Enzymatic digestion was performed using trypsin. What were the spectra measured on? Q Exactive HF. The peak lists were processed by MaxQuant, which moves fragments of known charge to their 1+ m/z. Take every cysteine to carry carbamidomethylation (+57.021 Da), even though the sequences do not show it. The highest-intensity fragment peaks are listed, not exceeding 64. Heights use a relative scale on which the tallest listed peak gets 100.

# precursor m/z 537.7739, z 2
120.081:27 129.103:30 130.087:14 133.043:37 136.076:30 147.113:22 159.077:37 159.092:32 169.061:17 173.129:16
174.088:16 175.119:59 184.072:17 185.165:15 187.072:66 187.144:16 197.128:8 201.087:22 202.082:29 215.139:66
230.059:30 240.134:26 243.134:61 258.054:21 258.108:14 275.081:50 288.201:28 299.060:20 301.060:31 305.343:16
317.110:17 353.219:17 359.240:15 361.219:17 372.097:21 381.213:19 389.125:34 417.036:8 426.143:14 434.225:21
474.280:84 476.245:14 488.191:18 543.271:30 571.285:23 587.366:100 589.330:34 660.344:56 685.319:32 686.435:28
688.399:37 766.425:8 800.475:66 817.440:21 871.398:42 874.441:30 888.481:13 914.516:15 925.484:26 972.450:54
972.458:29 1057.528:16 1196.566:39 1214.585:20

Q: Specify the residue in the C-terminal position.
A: Arginine, written R.

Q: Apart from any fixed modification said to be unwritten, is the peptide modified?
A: Nope.

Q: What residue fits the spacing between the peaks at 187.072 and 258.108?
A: The difference is 71.036, which corresponds to alanine (A), residue mass 71.037.

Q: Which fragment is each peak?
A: a2 = 159.077; b2-H2O = 169.061; y1 = 175.119; b2 = 187.072; b3 = 258.108; y3 = 361.219; y4 = 476.245; y5 = 589.330; y6 = 688.399; y7 = 817.440; y8 = 888.481

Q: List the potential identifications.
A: DAAEVLDSVR, very strong

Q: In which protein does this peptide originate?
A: NEDD8-activating enzyme E1 regulatory subunit (BJF96_g2467, A0A2J8FHM7), residues 368 to 377.